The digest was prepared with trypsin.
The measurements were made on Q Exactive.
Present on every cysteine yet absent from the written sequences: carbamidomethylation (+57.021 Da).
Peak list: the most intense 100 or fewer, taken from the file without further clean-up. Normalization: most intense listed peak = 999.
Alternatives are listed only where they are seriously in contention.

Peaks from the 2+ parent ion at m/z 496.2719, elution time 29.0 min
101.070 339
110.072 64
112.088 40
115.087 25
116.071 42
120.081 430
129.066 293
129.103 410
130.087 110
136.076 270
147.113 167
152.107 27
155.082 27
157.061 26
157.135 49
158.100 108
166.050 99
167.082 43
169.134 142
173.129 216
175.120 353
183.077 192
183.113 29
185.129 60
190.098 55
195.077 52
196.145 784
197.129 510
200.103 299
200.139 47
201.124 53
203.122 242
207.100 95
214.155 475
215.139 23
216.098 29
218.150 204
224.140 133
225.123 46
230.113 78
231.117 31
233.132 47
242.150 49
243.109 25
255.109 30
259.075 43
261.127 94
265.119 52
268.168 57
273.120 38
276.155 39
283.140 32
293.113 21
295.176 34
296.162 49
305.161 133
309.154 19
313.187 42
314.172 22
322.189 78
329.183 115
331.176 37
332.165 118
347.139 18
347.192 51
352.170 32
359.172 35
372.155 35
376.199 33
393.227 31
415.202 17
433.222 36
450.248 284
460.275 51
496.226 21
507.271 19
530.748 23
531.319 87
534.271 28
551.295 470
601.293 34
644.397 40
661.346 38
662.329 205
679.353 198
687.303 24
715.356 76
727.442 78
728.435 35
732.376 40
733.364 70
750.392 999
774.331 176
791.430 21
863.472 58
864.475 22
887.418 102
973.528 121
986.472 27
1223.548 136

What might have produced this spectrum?
QIAQTGAFR
Probability correct: 0.99
Runners-up: none in contention

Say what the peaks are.
750.392 y7, 214.155 a2, 551.295 y5, 120.081 imm F, 175.120 y1, 101.070 a1, 129.066 internal GA, 450.248 y4, 662.329 y6-17, 679.353 y6, 305.161 y2-17, 224.140 b2-18, 230.113 internal QT, 322.189 y2, 733.364 y7-17, 185.129 internal IA, 863.472 y8, 157.135 internal IA-28, 296.162 b3-17, 242.150 b2, 225.123 b2-17, 313.187 b3, 732.376 y7-18, 112.088 imm R-17, 276.155 y5^2+, 661.346 y6-18, 331.176 y6-18^2+, 433.222 y4-17, 295.176 b3-18, 376.199 y3-17, 393.227 y3, 231.117 internal QT 13C, 534.271 y5-17, 864.475 y8 13C
Probably mixed in: AQM[Oxidation]LAIEAK [z=2] - 147.113 y1, 200.103 b2, 218.150 y2, 347.139 b3, 347.192 y3, 460.275 y4, 531.319 y5, 644.397 y6